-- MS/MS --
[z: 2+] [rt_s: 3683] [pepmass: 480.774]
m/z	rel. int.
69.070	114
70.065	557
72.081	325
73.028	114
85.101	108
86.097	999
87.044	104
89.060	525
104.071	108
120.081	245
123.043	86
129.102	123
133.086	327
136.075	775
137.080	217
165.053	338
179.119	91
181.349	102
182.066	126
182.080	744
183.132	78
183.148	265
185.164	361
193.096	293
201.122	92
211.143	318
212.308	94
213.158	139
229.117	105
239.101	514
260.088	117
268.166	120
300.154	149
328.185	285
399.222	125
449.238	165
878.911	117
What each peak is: 70.065 = imm. P | 72.081 = imm. V | 86.097 = imm. L/I | 136.075 = imm. Y | 182.080 = y(1) | 183.148 = int(PL-CO) | 185.164 = a(2) | 201.122 = int(DL-CO) | 211.143 = int(PL) | 213.158 = b(2) | 229.117 = int(DL) | 239.101 = y(2) | 268.166 = int(PLG) | 300.154 = int(DLA) | 328.185 = b(3) | 399.222 = int(VDLA) | 449.238 = y(4)
Peptide candidates:
- LVDLAPLGY, very strong
Elemental formula: C46H73N9O13 | Backbone bonds with an ion: 5 of 8 | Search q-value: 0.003 | Species: Homo sapiens | Neutral mass: 959.533 Da | Order taken from the database: L1-V2, L4-A5, P6-L7

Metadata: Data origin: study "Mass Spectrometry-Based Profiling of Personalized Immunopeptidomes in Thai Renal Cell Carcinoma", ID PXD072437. Source species: Homo sapiens. Sample conditions: material: kidney tumour tissue; clinical group: renal cell carcinoma; extract: HLA class I immunopeptides (W6/32 immunoprecipitation); fraction: 6. Sample preparation did not include digestion with a protease. Instrument: Q Exactive HF.